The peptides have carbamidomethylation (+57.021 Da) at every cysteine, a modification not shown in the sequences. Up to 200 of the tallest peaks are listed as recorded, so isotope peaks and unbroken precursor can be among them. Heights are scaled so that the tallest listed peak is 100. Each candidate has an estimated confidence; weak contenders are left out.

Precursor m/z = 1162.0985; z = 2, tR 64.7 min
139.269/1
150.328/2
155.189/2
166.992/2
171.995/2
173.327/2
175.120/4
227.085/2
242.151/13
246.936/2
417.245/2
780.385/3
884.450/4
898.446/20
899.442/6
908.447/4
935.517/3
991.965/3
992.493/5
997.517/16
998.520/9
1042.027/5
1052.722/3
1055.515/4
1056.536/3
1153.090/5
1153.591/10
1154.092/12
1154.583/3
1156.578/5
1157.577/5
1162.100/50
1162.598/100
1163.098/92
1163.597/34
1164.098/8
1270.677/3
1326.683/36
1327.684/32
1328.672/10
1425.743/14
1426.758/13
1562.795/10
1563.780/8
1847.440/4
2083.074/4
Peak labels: 175.120 y1, 417.245 y3, 780.385 y6, 908.447 y7, 1055.515 y8, 1156.578 y9, 1326.683 y11, 1425.743 y12, 1562.795 y13, 991.965 y17++, 242.151 b2, 898.446 b8, 997.517 b9, 1153.090 prec-H2O++, 1153.591 prec-NH3++, 1162.100 prec++, 899.442 b8 13C, 998.520 b9 13C, 1154.092 prec-NH3++ 13C, 1157.577 y9 13C, 1162.598 prec++ 13C, 1163.098 prec++ 13C2, 1163.597 prec++ 13C3, 1327.684 y11 13C, 1426.758 y12 13C
Proposed sequence: IQVSEGFHVGLTFQSFEIER (confidence 99%)
Modifications: none
Intensity explained: 87%
Organism: Homo sapiens
Measured neutral mass: 2322.182 Da
Residues the ladder does not order: I1-Q2, S4-F7, G10-L11, S15-E17, I18-E19

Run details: Derived from Homo sapiens. Protease: trypsin. Ion dissociation was performed by HCD.